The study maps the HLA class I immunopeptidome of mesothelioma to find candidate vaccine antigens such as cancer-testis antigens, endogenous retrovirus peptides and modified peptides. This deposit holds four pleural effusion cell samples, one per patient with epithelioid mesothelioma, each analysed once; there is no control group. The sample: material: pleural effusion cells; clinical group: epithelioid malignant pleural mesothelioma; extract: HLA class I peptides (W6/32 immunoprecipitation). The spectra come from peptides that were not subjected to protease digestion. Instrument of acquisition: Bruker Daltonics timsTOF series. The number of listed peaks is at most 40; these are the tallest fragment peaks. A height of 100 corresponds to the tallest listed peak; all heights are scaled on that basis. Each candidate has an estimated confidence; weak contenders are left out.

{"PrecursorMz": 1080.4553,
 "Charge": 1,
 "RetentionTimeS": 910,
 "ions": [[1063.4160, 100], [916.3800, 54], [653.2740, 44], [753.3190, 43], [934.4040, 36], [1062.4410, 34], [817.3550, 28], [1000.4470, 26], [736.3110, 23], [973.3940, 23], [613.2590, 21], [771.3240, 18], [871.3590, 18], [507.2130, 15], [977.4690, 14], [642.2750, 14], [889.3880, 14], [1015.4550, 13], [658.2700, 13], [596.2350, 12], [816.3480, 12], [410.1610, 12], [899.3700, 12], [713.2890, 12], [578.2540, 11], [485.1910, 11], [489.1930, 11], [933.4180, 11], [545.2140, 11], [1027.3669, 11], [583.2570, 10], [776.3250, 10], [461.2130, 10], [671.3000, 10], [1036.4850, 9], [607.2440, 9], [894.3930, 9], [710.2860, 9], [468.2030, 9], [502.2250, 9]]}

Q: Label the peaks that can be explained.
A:
m/z 468.2030: y5
m/z 653.2740: y7 +GQ
m/z 816.3480: y8 +Y
m/z 485.1910: b4
m/z 613.2590: b5 +Q
m/z 771.3240: b7 +GT
m/z 934.4040: b8 +Y
m/z 578.2540: y6-H2O
m/z 899.3700: y9-H2O
m/z 596.2350: b5-NH3
m/z 753.3190: b7-H2O
m/z 916.3800: b8-H2O
m/z 973.3940: b9-H2O
m/z 1062.4410: parent-H2O
m/z 1063.4160: parent-NH3

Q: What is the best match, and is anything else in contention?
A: YTYGQGTYGA
Estimated confidence: 99%
Other contenders: none close

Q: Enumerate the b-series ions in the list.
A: b4, b5, b7 and b8.